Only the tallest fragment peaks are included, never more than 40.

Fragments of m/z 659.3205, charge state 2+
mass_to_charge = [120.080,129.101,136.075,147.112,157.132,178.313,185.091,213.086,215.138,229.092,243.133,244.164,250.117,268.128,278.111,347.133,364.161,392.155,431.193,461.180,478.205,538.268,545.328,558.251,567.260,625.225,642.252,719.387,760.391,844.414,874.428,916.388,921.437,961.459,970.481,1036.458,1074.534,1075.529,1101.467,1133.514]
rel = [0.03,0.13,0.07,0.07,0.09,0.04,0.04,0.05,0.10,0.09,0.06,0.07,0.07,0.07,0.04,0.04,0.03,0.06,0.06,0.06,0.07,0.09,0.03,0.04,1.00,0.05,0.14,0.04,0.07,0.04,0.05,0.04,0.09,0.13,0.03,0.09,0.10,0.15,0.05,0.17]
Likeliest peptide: ALPDSDMEGIAAK
Estimated confidence: near certain, 99%
Elemental formula: C55H92N14O21S
Calculated mass: 1316.6282 Da
Neutral mass: 1316.626 Da
Peak annotations:
147.112  y1 +K
719.387  y7
921.437  y9 +SD
1036.458  y10 +D
1133.514  y11 +P
567.260  y11(2+)
916.388  b9
129.101  y1-H2O
558.251  y11-H2O(2+)
157.132  a2
185.091  int PD-CO
213.086  int PD
431.193  int MEGI

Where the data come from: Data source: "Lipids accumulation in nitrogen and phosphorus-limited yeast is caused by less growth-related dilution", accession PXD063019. Species in the dataset: Yarrowia lipolytica and Rhodotorula toruloides. Recorded for this sample: strain: IFO0880; material: cells; method: label-free data-dependent acquisition, Orbitrap Fusion Lumos. The sample was digested using trypsin. For these spectra the fragmentation method was HCD.